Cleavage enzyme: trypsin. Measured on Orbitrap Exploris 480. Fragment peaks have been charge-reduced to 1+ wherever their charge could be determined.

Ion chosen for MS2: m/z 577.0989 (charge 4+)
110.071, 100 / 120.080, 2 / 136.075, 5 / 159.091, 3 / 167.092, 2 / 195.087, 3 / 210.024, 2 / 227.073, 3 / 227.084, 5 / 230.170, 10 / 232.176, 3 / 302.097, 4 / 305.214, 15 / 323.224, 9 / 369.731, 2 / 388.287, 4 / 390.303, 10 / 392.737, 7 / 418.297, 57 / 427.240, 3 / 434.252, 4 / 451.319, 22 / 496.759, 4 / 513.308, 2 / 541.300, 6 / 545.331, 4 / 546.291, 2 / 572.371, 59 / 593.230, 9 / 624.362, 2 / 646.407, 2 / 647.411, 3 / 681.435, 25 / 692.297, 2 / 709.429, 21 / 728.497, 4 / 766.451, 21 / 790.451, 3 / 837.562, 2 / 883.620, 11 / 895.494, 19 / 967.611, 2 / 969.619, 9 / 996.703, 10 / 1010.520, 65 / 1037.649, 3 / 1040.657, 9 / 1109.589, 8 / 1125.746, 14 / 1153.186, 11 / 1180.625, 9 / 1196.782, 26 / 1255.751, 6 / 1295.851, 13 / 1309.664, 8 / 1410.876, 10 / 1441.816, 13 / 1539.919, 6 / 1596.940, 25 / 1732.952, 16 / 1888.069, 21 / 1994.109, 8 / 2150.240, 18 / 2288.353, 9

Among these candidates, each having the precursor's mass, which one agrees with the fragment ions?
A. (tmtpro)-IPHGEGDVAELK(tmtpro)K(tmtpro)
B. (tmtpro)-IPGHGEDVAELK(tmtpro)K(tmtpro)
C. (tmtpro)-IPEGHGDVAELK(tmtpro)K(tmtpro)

B, peptide (tmtpro)-IPGHGEDVAELK(tmtpro)K(tmtpro). b and y ions matched to peaks: 16 for A, 19 for B and 14 for C.

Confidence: 99%
Identified fragments:
m/z 110.071: imm(H)
m/z 1010.520: b7
m/z 572.371: b3
m/z 418.297: b1
m/z 1196.782: y5
m/z 1596.940: y9
m/z 681.435: a4
m/z 451.319: y1
m/z 766.451: b5
m/z 709.429: b4
m/z 1888.069: y12
m/z 895.494: b6
m/z 305.214: whole tag
m/z 1125.746: y4
m/z 1295.851: y6
m/z 883.620: y2
m/z 1153.186: parent^2+
m/z 390.303: a1
m/z 1410.876: y7
m/z 996.703: y3
m/z 593.230: PGHGED internal
m/z 1180.625: b9
m/z 1109.589: b8
m/z 1309.664: b10
m/z 1539.919: y8
m/z 302.097: GED internal
m/z 496.759: b7-H2O^2+
m/z 434.252: y10^4+
m/z 195.087: GH internal
m/z 167.092: GH-CO internal
m/z 546.291: b8-H2O^2+